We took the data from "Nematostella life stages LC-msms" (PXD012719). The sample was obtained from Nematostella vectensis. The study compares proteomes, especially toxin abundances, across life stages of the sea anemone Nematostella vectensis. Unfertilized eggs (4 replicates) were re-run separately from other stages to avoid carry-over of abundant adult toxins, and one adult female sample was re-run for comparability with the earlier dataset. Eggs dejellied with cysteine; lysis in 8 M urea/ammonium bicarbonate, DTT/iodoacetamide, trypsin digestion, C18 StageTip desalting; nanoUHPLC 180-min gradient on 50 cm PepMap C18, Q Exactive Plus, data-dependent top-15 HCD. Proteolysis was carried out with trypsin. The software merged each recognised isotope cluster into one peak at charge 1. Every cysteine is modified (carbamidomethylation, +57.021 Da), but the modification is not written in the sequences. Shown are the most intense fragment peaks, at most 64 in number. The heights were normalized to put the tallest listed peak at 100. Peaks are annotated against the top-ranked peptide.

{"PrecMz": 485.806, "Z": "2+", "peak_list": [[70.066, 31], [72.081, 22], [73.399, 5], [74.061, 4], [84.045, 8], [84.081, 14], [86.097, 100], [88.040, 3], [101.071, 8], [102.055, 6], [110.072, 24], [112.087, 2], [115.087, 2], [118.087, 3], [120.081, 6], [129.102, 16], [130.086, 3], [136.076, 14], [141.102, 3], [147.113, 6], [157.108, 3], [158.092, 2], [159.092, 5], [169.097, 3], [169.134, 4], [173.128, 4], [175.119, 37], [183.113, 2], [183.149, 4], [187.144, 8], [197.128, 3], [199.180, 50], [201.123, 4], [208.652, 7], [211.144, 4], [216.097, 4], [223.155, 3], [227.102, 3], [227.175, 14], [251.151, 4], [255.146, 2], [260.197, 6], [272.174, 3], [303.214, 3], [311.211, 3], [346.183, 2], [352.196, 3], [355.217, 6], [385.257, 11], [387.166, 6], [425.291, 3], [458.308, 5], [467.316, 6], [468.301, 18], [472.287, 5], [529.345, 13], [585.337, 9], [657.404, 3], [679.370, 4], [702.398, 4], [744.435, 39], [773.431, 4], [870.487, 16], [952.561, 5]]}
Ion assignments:
175.119 y1
458.308 y4
529.345 y5
657.404 y6
744.435 y7
227.175 b2
157.108 y1-H2O
158.092 y1-NH3
199.180 a2
173.128 IS-CO internal
183.113 IS-H2O internal
201.123 IS internal
216.097 SQ internal
72.081 Imm-V
84.045 Imm-Q-NH3
86.097 Imm-L/I
101.071 Imm-Q
112.087 Imm-R-NH3
Peptide call: LISQAAVLR
ID confidence: 98%
Modifications: none
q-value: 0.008
Source protein: Protein misato homolog 1 (NEMVEDRAFT_v1g247699, A7SVU0)
Observed mass: 969.597 Da